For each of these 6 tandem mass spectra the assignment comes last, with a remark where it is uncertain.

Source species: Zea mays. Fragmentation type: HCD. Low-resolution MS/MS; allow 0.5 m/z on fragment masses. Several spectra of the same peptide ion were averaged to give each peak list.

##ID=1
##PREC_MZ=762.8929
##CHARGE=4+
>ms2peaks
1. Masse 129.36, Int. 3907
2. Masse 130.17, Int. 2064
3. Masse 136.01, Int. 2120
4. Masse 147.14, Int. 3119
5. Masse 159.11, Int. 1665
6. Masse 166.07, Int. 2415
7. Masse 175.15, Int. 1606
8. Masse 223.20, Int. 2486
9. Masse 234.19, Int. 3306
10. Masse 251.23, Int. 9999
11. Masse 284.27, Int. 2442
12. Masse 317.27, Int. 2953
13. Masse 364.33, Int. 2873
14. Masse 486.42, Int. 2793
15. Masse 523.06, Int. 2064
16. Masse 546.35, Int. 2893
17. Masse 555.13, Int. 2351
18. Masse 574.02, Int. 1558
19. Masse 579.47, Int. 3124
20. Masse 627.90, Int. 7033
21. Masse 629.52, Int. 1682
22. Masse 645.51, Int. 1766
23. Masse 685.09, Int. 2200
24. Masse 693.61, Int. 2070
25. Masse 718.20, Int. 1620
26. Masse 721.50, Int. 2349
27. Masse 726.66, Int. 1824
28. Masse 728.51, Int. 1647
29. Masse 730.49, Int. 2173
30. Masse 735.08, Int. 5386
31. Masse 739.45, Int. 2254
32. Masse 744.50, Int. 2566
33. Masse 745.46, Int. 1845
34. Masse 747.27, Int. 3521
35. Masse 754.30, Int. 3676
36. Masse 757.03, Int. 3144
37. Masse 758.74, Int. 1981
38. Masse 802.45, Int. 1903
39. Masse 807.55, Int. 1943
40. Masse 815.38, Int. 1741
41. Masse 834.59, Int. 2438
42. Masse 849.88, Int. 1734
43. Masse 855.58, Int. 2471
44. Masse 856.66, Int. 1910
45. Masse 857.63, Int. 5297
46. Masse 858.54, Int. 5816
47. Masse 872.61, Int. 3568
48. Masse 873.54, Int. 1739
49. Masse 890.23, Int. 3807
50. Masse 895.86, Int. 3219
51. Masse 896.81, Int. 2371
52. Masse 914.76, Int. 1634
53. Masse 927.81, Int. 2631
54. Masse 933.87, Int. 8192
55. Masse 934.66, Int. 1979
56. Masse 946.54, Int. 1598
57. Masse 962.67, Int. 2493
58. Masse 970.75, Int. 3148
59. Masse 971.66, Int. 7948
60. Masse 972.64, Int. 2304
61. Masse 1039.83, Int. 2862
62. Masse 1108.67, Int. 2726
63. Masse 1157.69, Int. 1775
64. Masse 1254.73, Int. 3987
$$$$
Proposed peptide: LHLNEGGLHADINGDGVLDHVQVVGGN(+0.98)GIK
Certainty: 99%
Bonds covered: 15 of 29
Fragment ions:
147.14 y1
223.20 a2
251.23 b2
317.27 y3
364.33 b3
486.42 b9²⁺ or y10²⁺
546.35 y6
579.47 b11²⁺
645.51 y7
721.50 b7 or b14²⁺
739.45 y22³⁺
744.50 y8
747.27 y15²⁺
758.74 p-H2O⁴⁺
802.45 b23³⁺
807.55 b16²⁺
834.59 b8
872.61 y9
873.54 y9 M+1
890.23 y18²⁺
895.86 y27³⁺
933.87 y28³⁺
946.54 y19²⁺
971.66 y10
972.64 y10 M+1
1039.83 y21²⁺ or b20²⁺
1108.67 y11
1157.69 b11

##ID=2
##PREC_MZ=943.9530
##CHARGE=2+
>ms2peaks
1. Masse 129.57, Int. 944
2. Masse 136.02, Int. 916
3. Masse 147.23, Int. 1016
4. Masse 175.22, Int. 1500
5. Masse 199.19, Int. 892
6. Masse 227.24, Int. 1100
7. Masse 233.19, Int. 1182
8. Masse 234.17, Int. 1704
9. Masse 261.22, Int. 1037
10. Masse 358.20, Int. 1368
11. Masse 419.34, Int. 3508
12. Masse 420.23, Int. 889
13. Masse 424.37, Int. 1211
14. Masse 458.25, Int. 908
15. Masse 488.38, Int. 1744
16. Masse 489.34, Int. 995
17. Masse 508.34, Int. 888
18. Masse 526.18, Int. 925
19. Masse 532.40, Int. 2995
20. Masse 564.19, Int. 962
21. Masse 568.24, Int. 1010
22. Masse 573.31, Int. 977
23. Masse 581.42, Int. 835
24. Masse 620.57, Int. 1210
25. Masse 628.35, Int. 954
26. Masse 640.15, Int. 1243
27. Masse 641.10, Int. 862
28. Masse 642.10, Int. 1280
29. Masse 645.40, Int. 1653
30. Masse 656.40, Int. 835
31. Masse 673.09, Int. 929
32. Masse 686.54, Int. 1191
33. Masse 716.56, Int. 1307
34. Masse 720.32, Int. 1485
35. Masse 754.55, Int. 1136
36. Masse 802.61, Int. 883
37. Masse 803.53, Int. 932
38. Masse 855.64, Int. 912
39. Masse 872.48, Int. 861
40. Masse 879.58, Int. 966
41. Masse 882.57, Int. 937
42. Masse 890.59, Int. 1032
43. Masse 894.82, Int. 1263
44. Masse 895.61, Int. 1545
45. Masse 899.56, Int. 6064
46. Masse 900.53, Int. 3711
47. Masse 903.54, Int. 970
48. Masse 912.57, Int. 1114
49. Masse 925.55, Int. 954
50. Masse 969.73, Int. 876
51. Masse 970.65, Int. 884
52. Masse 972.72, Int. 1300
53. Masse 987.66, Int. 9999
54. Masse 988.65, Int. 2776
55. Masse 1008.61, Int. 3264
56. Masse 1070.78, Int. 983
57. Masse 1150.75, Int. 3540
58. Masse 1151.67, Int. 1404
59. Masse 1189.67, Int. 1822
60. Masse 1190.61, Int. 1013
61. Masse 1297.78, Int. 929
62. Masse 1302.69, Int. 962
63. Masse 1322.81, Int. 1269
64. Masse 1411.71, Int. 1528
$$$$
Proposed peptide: LGM(+15.99)GTNM(+15.99)YPSSALLGQSK
Certainty: 99%
Bonds covered: 12 of 17
Fragment ions:
147.23 y1
234.17 y2
419.34 y4
420.23 y4 M+1
458.25 b5-H2O
532.40 y5
573.31 b6-NH3
645.40 y6
716.56 y7
720.32 b7-NH3
803.53 y8
872.48 a8
890.59 y9
970.65 y10-NH3
987.66 y10
988.65 y10 M+1
1150.75 y11
1151.67 y11 M+1
1297.78 y12
1411.71 y13

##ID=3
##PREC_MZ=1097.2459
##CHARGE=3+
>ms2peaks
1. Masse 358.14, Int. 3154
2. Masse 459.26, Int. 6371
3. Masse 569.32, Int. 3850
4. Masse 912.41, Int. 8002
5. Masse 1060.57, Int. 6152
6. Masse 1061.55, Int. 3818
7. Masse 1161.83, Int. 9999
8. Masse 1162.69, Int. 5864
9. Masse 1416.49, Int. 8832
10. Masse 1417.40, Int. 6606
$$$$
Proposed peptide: LPFTPPPM(+15.99)APPGQLYQPFHPPPSPLPPSLR
Certainty: 60%
Fragment ions:
358.14 b3
459.26 b4
569.32 y5
912.41 y25³⁺
1060.57 y10
1061.55 y10 M+1
1161.83 y21²⁺
1416.49 y26²⁺

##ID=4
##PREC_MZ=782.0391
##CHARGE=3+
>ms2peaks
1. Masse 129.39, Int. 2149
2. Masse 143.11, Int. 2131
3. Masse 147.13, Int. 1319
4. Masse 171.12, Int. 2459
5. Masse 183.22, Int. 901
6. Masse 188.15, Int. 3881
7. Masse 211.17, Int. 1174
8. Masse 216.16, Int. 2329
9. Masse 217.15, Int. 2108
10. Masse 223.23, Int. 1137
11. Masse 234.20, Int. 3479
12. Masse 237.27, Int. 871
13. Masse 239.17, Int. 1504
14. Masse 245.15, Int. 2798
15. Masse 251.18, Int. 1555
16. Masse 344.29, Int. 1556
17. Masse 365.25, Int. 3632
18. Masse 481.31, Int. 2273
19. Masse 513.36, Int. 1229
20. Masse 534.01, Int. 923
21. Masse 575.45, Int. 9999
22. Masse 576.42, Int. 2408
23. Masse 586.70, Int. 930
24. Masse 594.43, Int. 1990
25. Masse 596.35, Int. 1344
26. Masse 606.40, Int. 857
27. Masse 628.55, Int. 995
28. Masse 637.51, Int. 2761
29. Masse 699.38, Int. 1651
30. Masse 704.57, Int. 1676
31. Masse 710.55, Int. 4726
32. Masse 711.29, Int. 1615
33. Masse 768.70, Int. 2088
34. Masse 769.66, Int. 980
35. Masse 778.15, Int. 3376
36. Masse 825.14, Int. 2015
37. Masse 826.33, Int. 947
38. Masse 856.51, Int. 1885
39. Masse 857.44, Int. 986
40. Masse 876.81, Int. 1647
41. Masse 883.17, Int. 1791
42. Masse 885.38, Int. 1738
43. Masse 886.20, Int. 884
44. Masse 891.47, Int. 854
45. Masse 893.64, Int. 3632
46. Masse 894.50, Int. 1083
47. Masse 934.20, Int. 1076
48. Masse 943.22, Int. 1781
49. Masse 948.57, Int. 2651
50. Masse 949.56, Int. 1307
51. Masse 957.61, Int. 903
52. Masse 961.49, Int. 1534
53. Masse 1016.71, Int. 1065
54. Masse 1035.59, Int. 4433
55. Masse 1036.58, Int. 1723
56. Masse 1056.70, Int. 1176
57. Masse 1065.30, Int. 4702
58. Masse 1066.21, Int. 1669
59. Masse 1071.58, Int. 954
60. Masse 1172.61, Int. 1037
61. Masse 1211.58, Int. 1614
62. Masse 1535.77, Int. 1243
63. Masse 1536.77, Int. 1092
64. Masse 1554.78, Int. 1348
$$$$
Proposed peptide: NTPFVHIFDTHSGSNDPIMSK
Certainty: 99%
Bonds covered: 14 of 20
Fragment ions:
147.13 y1
183.22 y3²⁺
188.15 a2
216.16 b2
234.20 y2
365.25 y3
575.45 y5
576.42 y5 M+1
586.70 y11²⁺ or b10²⁺
596.35 y16³⁺
628.55 y12-H2O²⁺
637.51 y12²⁺
704.57 b19³⁺ or y19-H2O³⁺
710.55 y19³⁺
768.70 y14²⁺
825.14 y15²⁺
885.38 b16²⁺
891.47 y8
893.64 y16²⁺
934.20 b17²⁺ or y17-H2O²⁺
943.22 y17²⁺
948.57 y9
949.56 y9 M+1
1016.71 y18²⁺
1035.59 y10
1036.58 y10 M+1
1065.30 y19²⁺
1071.58 b9
1172.61 y11 or b10
1535.77 y14
1536.77 y14 M+1

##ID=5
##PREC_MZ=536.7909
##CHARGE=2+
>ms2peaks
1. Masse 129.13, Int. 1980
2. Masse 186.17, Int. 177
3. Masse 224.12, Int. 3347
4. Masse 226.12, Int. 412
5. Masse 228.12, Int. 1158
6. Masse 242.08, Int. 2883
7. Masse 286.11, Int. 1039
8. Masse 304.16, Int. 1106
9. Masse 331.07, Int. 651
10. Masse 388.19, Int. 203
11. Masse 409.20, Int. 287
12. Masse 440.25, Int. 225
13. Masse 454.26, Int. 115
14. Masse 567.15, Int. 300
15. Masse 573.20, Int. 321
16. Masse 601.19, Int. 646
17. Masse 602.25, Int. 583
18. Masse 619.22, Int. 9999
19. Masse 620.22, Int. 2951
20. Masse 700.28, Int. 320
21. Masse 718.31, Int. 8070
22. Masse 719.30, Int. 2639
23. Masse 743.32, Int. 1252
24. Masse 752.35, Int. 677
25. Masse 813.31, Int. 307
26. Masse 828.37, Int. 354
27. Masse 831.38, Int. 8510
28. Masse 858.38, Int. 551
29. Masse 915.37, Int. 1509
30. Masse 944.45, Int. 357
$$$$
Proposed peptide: QIIVGSGDQR
Certainty: 90%
Bonds covered: 4 of 9
Fragment ions:
224.12 b2-H2O
242.08 b2
286.11 y2-NH3
454.26 b4
601.19 y6-H2O
619.22 y6
620.22 y6 M+1
700.28 y7-H2O
718.31 y7
719.30 y7 M+1
752.35 b8-H2O
813.31 y8-H2O
831.38 y8
944.45 y9

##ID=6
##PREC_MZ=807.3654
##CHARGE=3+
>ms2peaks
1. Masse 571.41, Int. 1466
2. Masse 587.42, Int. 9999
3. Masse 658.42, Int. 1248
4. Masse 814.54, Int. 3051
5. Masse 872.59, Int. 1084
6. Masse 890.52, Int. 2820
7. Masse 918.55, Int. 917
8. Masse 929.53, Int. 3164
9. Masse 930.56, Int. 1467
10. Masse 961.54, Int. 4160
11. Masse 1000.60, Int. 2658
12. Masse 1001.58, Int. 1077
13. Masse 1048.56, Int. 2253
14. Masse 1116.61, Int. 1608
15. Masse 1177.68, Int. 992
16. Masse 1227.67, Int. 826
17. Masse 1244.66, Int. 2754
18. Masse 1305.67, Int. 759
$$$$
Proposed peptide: LGREDSMTASQEDADNIMPSPR
Certainty: 99%
Bonds covered: 11 of 21
Fragment ions:
571.41 b5
587.42 y5
658.42 b6
814.54 y7
890.52 b8
929.53 y8
930.56 y8 M+1
961.54 b9
1000.60 y9
1001.58 y9 M+1
1048.56 b10
1116.61 y20-H2O²⁺
1227.67 y11-NH3
1244.66 y11
1305.67 b12